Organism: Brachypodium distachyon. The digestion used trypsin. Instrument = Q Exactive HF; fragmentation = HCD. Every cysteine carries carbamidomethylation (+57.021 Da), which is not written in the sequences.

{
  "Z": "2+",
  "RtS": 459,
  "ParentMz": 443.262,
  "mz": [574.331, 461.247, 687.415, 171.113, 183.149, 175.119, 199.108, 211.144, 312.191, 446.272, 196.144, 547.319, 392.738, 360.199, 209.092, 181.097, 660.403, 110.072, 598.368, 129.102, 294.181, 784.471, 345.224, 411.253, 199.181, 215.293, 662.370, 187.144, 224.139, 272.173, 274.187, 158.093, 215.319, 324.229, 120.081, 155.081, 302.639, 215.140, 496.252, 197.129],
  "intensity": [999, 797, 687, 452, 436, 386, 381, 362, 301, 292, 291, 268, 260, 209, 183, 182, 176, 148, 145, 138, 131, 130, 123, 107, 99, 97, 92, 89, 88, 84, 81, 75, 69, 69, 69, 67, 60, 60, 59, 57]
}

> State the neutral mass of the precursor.
884.509 Da [(m/z − 1.00728) × 2].

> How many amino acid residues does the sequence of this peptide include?
8 residues in total.

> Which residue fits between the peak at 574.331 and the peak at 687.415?
Gap 113.084: leucine or isoleucine (L/I), residue mass 113.084.

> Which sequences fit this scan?
TPLLTGQR
Match confidence: almost certain
Other candidates: none in contention

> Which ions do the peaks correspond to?
175.12 → y1
360.20 → y3
461.25 → y4
574.33 → y5
687.42 → y6
784.47 → y7
392.74 → y7^2+
199.11 → b2
312.19 → b3
158.09 → y1-NH3
181.10 → b2-H2O
294.18 → b3-H2O
171.11 → a2
183.15 → internal PL-CO
187.14 → internal LT-CO
197.13 → internal LT-H2O
211.14 → internal PL
215.14 → internal LT
324.23 → internal PLL

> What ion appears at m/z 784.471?
Ion y7 is the peak at m/z 784.471: the last 7 residues (PLLTGQR), charge 1+.

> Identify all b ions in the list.
b2 and b3.

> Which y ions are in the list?
y1, y3, y4, y5, y6 and y7.

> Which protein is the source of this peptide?
V-type proton ATPase catalytic subunit A (LOC100837180, I1HXT6), residues 225 to 232; the same sequence is also encoded elsewhere (other genes: 1).